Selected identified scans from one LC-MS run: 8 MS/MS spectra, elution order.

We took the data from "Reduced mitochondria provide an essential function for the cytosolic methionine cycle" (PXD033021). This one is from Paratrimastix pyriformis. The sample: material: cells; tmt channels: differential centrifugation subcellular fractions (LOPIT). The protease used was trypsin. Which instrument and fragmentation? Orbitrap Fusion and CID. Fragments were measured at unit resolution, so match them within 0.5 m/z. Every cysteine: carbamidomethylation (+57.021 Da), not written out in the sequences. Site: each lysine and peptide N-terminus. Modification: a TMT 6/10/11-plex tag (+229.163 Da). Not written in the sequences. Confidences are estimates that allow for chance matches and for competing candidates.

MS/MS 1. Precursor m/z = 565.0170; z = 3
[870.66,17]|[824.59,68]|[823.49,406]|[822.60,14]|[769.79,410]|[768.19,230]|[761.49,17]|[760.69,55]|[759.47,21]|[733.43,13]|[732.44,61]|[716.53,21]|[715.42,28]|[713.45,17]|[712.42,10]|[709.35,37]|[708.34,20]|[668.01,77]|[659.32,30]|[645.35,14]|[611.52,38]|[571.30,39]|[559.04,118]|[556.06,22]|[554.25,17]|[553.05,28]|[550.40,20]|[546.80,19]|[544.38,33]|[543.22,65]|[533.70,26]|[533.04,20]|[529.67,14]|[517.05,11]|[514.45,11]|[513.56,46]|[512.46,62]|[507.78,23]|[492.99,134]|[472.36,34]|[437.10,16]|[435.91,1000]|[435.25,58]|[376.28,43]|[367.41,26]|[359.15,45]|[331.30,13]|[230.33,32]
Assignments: y1 at 376.28 | y2(2+) at 367.41 | y3(2+) at 435.91 | y4(2+) at 492.99 | y6(2+) at 611.52 | y7(2+) at 668.01 | b1 at 359.15 | b2 at 472.36 | b3 at 571.30 | b4 at 708.34 | b5 at 823.49 | precursor-18(3+) at 559.04 | b5 isotope at 824.59
Proposed peptides:
- ELVHN[Deamidated]HKK | 95%
Mods: deamidation on N5
Elemental formula: C68[13C]12H132N17[15N]3O19
Bonds covered: 7 of 7
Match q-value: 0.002
Organism: Paratrimastix pyriformis
Residues the ladder does not order: none

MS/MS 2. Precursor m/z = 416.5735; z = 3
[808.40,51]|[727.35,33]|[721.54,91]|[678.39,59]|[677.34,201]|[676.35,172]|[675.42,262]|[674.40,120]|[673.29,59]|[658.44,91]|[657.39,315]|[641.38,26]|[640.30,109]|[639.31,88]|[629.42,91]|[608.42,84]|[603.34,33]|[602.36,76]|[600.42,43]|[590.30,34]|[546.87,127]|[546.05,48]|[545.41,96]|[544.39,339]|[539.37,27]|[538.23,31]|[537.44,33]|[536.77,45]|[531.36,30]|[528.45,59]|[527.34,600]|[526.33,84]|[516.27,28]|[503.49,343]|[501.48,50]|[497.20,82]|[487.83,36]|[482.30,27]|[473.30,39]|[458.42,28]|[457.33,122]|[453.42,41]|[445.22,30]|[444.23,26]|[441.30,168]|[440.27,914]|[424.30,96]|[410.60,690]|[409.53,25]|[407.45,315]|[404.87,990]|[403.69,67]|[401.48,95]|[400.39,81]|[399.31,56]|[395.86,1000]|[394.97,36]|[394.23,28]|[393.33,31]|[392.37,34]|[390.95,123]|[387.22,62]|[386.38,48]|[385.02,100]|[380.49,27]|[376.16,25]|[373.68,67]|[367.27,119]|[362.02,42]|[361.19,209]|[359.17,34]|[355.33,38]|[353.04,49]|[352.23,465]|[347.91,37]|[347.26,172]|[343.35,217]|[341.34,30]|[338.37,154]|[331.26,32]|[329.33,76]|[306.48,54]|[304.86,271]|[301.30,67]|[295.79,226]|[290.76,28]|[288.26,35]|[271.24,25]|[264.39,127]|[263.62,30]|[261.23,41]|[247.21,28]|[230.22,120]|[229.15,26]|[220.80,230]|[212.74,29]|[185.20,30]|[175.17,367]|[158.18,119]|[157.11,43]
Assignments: y1 at 175.17 | y3 at 343.35 | y4 at 440.27 | y4(2+) at 220.80 | y5 at 527.34 | y5(2+) at 264.39 | y6 at 640.30 | y7 at 727.35 | b1 at 367.27 | b2 at 424.30 | b4 at 608.42 | b4(2+) at 304.86 | b5 at 721.54 | b5(2+) at 361.19 | b6 at 808.40 | b6(2+) at 404.87 | y1-17 at 158.18 | b5-18(2+) at 352.23 | b6-18(2+) at 395.86 | precursor-18(3+) at 410.60 | y5 isotope at 528.45 | y6 isotope at 641.38
Proposed peptides:
- HGPSLSPPAR | 99%
Mods: only the fixed ones
Elemental formula: C52[13C]4H91N16[15N]O15
Bonds covered: 8 of 9
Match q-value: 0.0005
Organism: Paratrimastix pyriformis
Residues the ladder does not order: P8-A9

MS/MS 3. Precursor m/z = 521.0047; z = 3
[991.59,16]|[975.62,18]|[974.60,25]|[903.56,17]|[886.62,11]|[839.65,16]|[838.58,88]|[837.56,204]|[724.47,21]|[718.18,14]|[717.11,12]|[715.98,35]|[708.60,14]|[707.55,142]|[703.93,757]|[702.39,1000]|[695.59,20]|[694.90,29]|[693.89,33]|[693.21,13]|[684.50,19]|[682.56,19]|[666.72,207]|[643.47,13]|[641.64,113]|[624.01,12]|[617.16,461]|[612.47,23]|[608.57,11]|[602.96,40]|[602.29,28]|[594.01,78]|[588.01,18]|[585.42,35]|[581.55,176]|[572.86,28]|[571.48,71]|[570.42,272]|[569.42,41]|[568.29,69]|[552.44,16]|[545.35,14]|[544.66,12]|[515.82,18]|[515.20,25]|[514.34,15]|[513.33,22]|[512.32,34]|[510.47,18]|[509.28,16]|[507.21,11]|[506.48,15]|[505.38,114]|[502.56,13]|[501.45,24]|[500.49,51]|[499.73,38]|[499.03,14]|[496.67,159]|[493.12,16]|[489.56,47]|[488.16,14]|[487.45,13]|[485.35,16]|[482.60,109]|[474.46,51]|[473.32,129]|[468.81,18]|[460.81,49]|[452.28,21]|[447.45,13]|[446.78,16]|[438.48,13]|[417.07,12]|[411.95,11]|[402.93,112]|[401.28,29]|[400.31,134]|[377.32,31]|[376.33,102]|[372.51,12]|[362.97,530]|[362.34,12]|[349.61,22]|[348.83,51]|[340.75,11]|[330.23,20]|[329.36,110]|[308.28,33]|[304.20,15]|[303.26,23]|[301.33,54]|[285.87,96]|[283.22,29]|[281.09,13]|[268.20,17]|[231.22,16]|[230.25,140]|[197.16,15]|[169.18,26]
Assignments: y1 at 376.33 | y2 at 473.32 | y3 at 570.42 | y3(2+) at 285.87 | y4 at 641.64 | y6 at 837.56 | y9(2+) at 581.55 | y10(2+) at 617.16 | b1 at 329.36 | b2 at 400.31 | b4 at 568.29 | b5 at 724.47 | b5(2+) at 362.97 | b7(2+) at 460.81 | b8(2+) at 496.67 | b8-17 at 974.60 | a1 at 301.33 | y1 isotope at 377.32 | b2 isotope at 401.28 | y2 isotope at 474.46 | y3 isotope at 571.48 | y6 isotope at 838.58 | b8-17 isotope at 975.62
Proposed peptides:
- VAPARPVAPPK | 99%
Mods: only the fixed ones
Elemental formula: C67[13C]8H127N17[15N]2O16
Bonds covered: 8 of 10
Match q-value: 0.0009
Organism: Paratrimastix pyriformis
Residues the ladder does not order: P3-A4, P6-V7

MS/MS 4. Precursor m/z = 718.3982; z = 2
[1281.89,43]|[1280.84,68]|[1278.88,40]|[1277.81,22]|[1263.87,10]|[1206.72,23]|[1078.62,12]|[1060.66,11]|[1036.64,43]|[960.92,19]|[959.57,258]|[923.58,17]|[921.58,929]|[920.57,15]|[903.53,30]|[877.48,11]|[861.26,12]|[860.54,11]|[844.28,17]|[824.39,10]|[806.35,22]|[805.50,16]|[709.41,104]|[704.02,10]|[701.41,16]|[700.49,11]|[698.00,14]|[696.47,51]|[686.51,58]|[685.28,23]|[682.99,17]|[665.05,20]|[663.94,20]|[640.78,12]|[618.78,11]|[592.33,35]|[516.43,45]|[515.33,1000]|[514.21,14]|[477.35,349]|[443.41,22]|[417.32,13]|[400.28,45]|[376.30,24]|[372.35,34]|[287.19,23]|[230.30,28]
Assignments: y1 at 376.30 | y2 at 477.35 | y3 at 592.33 | y6 at 921.58 | y7 at 1036.64 | b1 at 287.19 | b2 at 400.28 | b3 at 515.33 | b7 at 959.57 | y5-18 at 806.35 | y6-18 at 903.53 | a2 at 372.35 | precursor-18(2+) at 709.41 | b3 isotope at 516.43
Proposed peptides:
- GLDPTMDTK | 99%
Mods: only the fixed ones
Elemental formula: C56[13C]8H108N12[15N]2O20S
Bonds covered: 6 of 8
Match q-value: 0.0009
Organism: Paratrimastix pyriformis
Residues the ladder does not order: P4-M6

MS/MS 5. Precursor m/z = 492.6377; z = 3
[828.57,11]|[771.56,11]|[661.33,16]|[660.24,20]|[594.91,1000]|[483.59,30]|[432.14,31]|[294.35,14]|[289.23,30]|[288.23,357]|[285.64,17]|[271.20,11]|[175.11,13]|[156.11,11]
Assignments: y2 at 288.23 | b3(2+) at 432.14 | b6(2+) at 594.91
Proposed peptides:
- KFQ[Deamidated]PLDLR | 90%
Mods: deamidation on Q3
Elemental formula: C63[13C]8H116N14[15N]2O17
Bonds covered: 2 of 7
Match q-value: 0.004
Organism: Paratrimastix pyriformis
Residues the ladder does not order: K1-Q3, P4-D6, L7-R8

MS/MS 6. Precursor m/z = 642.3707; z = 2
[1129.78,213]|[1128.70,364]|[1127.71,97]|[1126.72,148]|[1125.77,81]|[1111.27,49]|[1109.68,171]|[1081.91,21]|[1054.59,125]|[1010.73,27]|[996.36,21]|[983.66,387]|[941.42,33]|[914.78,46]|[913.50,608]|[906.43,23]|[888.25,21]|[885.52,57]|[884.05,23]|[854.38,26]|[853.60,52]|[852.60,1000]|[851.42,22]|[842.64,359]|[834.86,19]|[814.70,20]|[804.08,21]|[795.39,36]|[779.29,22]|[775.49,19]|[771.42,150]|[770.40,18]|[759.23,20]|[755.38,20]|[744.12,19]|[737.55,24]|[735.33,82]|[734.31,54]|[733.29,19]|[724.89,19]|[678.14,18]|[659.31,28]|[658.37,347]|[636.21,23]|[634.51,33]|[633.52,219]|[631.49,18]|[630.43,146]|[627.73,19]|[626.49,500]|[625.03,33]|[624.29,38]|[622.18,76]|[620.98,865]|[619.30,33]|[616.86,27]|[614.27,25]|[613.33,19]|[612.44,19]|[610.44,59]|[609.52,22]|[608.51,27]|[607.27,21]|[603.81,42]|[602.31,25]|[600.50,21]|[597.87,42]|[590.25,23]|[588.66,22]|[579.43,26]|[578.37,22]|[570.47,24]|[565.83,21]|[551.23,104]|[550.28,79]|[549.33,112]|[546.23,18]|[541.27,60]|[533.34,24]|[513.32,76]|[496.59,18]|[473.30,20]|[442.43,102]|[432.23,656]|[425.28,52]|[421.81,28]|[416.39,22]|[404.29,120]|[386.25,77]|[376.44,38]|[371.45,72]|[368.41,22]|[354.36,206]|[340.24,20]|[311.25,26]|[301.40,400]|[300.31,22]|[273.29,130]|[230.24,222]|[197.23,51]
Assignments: y3 at 371.45 | y4 at 442.43 | y5 at 513.32 | y6 at 626.49 | y7 at 755.38 | y8 at 852.60 | y9 at 983.66 | b1 at 301.40 | b2 at 432.23 | b4 at 658.37 | b5 at 771.42 | b6 at 842.64 | b7 at 913.50 | b8 at 1010.73 | b9 at 1109.68 | y3-17 at 354.36 | y7-18 at 737.55 | a1 at 273.29 | a2 at 404.29 | a4 at 630.43 | precursor-18(2+) at 633.52 | b4 isotope at 659.31 | y8 isotope at 853.60
Proposed peptides:
- AMPELAAPVR | 99%
Mods: only the fixed ones
Elemental formula: C54[13C]4H99N14[15N]O15S
Bonds covered: 9 of 9
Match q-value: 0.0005
Residues the ladder does not order: none

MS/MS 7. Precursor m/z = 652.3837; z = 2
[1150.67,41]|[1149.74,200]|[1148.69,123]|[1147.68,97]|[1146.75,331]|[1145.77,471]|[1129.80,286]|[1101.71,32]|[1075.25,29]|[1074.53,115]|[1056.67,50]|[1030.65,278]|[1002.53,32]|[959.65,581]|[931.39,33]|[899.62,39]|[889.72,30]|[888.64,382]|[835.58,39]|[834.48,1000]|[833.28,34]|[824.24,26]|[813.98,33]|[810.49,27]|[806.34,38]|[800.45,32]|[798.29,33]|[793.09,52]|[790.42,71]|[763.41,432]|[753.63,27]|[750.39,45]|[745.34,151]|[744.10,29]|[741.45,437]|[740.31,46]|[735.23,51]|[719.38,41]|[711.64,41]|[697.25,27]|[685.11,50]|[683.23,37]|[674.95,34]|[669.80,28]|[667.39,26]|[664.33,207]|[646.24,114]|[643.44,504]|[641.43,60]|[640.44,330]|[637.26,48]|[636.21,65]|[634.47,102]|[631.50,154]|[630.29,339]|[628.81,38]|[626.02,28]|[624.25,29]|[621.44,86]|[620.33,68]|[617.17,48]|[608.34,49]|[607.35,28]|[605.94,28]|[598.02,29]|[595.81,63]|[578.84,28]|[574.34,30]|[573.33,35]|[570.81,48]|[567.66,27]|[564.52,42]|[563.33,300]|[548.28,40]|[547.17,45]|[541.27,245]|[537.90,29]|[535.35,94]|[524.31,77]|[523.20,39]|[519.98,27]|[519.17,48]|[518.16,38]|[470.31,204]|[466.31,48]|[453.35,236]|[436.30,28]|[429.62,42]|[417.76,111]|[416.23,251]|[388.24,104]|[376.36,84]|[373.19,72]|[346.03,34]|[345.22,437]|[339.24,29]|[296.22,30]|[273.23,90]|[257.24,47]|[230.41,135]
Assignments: y3 at 373.19 | y4 at 470.31 | y5 at 541.27 | y6 at 640.44 | y7 at 741.45 | y8 at 888.64 | y9 at 959.65 | b1 at 345.22 | b2 at 416.23 | b3 at 563.33 | b4 at 664.33 | b5 at 763.41 | b6 at 834.48 | b8 at 1030.65 | b9 at 1129.80 | y4-17 at 453.35 | y5-17 at 524.31 | b4-18 at 646.24 | b5-18 at 745.34 | a2 at 388.24 | a3 at 535.35 | a9 at 1101.71 | precursor-18(2+) at 643.44 | b3 isotope at 564.52 | y6 isotope at 641.43 | b6 isotope at 835.58 | y8 isotope at 889.72
Proposed peptides:
- DAFTVAPVVR | 99%
Mods: only the fixed ones
Elemental formula: C57[13C]4H99N14[15N]O16
Bonds covered: 9 of 9
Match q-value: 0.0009
Organism: Paratrimastix pyriformis
Residues the ladder does not order: none

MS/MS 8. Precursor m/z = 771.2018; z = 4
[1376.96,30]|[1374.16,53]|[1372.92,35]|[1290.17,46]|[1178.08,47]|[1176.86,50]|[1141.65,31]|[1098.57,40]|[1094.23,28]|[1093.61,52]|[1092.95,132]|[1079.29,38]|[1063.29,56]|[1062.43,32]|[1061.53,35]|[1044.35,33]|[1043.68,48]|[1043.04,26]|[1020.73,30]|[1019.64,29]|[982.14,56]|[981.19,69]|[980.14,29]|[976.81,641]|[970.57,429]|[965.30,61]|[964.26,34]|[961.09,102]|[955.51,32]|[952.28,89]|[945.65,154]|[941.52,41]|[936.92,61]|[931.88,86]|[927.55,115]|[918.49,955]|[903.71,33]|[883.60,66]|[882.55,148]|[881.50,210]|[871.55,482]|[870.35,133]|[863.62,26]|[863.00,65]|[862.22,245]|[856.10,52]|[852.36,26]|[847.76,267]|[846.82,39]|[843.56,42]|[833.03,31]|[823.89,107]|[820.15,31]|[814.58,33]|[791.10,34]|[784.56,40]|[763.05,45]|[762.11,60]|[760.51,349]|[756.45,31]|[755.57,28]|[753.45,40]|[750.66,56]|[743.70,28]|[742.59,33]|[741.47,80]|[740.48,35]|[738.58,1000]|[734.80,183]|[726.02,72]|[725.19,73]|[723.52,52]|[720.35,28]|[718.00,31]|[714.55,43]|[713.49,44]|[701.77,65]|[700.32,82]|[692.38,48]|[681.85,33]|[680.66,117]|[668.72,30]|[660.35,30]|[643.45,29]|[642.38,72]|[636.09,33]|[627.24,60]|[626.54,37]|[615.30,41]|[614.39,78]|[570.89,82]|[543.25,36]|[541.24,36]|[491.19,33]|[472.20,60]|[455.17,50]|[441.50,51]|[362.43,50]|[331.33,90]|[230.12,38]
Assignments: y4 at 472.20 | y5 at 543.25 | y6 at 614.39 | y9 at 881.50 | y14 at 1372.92 | y17(2+) at 862.22 | y21(3+) at 738.58 | b1 at 331.33 | b4 at 642.38 | b5 at 741.47 | b7 at 941.52 | b10(2+) at 680.66 | b13(3+) at 570.89 | b18(3+) at 734.80 | b21(3+) at 823.89 | b5-18 at 723.52 | y6 isotope at 615.30 | b4 isotope at 643.45 | b5 isotope at 742.59 | y9 isotope at 882.55
Proposed peptides:
- TPLTVEAYVRPPRPVPVVPAVAAPAQ[Deamidated]R | 95%
Mods: deamidation on Q26
Elemental formula: C139[13C]4H234N37[15N]O37
Bonds covered: 11 of 26
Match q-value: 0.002
Organism: Paratrimastix pyriformis
Residues the ladder does not order: P2-T4, Y8-R10, P11-R13, P14-V18, P19-V21, P24-R27